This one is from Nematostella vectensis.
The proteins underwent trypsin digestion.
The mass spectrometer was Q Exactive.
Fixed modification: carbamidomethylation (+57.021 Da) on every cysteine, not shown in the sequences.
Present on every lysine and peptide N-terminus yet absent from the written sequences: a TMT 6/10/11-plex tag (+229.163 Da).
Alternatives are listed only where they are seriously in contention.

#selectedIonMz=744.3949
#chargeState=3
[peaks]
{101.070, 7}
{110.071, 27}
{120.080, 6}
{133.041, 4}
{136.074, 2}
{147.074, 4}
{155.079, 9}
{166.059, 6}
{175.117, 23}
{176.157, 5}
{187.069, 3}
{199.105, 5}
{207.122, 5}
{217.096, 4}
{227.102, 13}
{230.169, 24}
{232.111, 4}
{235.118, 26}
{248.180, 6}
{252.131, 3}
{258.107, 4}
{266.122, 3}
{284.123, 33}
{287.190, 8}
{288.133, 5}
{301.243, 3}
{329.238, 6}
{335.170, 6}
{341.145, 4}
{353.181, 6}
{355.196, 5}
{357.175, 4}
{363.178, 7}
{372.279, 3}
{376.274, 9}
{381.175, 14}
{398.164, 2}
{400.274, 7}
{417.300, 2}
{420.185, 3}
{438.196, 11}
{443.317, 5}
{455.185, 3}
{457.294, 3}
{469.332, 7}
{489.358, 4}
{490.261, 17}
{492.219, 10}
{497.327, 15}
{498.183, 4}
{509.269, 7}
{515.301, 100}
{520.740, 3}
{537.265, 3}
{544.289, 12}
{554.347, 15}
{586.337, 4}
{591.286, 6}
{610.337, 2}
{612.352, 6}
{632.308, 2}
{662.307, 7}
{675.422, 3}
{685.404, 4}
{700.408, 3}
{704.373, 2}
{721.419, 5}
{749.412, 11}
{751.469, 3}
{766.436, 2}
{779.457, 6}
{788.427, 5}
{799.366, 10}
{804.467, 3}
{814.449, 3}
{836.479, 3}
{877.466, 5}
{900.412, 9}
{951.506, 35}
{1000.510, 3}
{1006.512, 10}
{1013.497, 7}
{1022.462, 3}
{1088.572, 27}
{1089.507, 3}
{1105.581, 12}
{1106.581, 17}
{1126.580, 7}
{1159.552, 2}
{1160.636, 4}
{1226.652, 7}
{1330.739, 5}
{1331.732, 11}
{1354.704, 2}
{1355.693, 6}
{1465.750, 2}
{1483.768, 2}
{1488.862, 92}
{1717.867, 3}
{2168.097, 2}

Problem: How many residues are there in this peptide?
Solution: It contains 18 residues.

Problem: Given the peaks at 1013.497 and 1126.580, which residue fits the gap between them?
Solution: The peaks are 113.083 apart, matching leucine or isoleucine (L/I) with residue mass 113.084.

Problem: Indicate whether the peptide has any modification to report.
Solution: No, none to report.

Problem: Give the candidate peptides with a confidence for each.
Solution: GLDPHQEVLLTHGDSLDR (0.99)

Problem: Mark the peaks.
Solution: 515.301 (b3), 110.071 (H immonium), 230.169 (intact tag), 175.117 (y1), 490.261 (y4), 1105.581 (b8), 544.289 (b8-H2O++), 749.412 (b5), 492.219 (PHQE internal), 799.366 (y7), 1006.512 (b7), 900.412 (y8), 287.190 (b1), 101.070 (Q immonium), 662.307 (y6), 1013.497 (y9), 363.178 (PHQ internal), 400.274 (b2), 1126.580 (y10), 591.286 (PHQEV internal), 612.352 (b4), 721.419 (a5), 877.466 (b6), 357.175 (QEV internal), 372.279 (a2), 704.373 (PHQEVL internal)

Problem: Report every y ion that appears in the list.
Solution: y1, y4, y6, y7, y8, y9 and y10.

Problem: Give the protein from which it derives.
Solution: GMP synthase (glutamine-hydrolyzing) (NEMVEDRAFT_v1g191624, A7SNA7), residues 150 to 167.

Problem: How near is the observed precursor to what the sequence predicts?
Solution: Expected m/z 744.3921; deviation +3.7 ppm.

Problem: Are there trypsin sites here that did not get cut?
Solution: There are none.